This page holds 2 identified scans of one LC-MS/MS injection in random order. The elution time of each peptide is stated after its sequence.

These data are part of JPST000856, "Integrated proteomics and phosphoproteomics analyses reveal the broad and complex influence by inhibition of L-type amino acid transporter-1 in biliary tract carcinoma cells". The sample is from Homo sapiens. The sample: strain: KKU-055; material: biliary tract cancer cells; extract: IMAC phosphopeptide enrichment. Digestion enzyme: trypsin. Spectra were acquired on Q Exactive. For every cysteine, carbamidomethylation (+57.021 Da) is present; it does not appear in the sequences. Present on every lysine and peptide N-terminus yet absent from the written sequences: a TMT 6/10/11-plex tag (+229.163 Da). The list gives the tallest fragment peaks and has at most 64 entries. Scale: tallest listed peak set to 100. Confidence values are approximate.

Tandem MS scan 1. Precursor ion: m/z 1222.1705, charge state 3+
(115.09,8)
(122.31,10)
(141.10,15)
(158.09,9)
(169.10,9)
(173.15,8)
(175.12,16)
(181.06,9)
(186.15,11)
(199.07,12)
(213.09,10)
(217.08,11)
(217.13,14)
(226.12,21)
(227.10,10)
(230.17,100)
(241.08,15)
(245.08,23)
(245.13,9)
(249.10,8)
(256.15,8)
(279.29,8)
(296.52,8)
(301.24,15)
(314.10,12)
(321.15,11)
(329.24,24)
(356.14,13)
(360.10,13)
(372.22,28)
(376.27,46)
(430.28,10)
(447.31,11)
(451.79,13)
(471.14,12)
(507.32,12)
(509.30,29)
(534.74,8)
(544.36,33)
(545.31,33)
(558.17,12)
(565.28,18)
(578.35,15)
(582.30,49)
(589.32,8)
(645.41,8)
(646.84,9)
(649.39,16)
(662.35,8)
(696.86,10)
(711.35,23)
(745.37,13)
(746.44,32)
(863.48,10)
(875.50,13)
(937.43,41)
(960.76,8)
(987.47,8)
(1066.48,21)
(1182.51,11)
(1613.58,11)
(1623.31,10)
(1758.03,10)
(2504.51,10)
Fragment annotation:
175.12: y(1)
582.30: y(4)
937.43: y(7)
1066.48: y(8)
329.24: b(1)
430.28: b(2)
545.31: b(3)
451.79: b(4)++
509.30: b(5)++
589.32: b(6)++
158.09: y(1)-NH3
321.15: y(2)-NH3
565.28: y(4)-NH3
745.37: b(9)-H3PO4++
301.24: a(1)
356.14: EPE internal
230.17: cleaved tag
Match: VTDKDCNES(ph)T(ph)DNDELEDEPEEPFYR
Probability: 0.99
RT (min): 76.8

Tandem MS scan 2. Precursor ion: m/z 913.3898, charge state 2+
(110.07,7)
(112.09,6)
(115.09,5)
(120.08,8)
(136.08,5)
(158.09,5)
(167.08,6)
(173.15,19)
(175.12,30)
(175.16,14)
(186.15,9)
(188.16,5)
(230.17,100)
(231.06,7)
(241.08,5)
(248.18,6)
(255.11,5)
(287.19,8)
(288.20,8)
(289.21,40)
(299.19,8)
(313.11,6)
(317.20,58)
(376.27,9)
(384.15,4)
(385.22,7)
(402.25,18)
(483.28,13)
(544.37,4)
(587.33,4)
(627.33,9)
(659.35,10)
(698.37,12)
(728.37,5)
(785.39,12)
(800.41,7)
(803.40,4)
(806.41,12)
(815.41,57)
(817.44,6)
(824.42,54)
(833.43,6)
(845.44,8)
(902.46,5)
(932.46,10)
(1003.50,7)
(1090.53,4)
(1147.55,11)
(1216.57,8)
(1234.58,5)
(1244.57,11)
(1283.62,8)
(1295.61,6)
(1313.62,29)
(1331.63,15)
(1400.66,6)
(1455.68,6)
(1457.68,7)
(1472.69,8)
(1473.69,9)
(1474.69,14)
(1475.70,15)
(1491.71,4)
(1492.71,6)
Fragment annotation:
175.12: y(1)
288.20: y(2)
402.25: y(3)
659.35: y(5)
158.09: y(1)-NH3
385.22: y(3)-NH3
728.37: y(6)-H3PO4
785.39: y(7)-H3PO4
932.46: y(8)-H3PO4
1003.50: y(9)-H3PO4
1090.53: y(10)-H3PO4
1147.55: y(11)-H3PO4
1234.58: y(12)-H3PO4
1331.63: y(13)-H3PO4
483.28: b(3)-H3PO4
627.33: b(5)-H3PO4
698.37: b(6)-H3PO4
845.44: b(7)-H3PO4
902.46: b(8)-H3PO4
112.09: imm. R-NH3
120.08: imm. F
230.17: cleaved tag
Match: S(ph)PSGSAFGS(ph)QENLR
Probability: 0.95
RT (min): 59.5